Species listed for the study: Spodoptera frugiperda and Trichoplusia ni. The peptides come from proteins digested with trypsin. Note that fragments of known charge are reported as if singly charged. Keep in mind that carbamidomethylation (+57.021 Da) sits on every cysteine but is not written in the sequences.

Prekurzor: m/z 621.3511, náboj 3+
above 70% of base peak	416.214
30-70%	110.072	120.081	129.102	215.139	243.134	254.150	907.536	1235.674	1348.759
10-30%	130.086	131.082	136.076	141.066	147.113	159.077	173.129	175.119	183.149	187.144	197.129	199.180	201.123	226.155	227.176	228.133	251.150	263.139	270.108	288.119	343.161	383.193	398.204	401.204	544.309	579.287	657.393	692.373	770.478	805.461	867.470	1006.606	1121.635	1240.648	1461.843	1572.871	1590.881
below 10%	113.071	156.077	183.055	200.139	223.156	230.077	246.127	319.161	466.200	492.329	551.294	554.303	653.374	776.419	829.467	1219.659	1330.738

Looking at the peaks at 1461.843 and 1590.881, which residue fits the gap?
Gap of 129.038 observed, consistent with residue mass 129.043 for glutamate (E).

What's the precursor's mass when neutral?
Neutral mass: 1861.031 Da; formula: (m/z − 1.00728) × 3.

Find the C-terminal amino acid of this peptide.
K, that is, lysine.

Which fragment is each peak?
y4 416.214
y8 907.536
b3-H2O 254.150
int(IE) 243.134
int(TI) 215.139
y11 1235.674
y12 1348.759
imm. H 110.072
y1-H2O 129.102
y1 147.113
y6 657.393
int(IND) 343.161
y13 1461.843
y7 770.478
y5 544.309
y9 1006.606
y14 1590.881
int(II-CO) 199.180
int(HI) 251.150
a2 131.082
b2 159.077
y1-NH3 130.086
int(TI-CO) 187.144
int(PGD) 270.108
y4-H2O 398.204
y14-H2O 1572.871
b4-H2O 383.193
b4 401.204
y10 1121.635
int(TI-H2O) 197.129
int(IN) 228.133
b2-H2O 141.066
int(II) 227.176
int(KP) 226.155
int(HILK) 492.329
y12-H2O 1330.738
int(ND) 230.077
y3 319.161
int(HI-CO) 223.156
int(IN-CO) 200.139

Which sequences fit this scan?
GTIEIINDVHILKPGDK
How sure: 99%
Other candidates: none close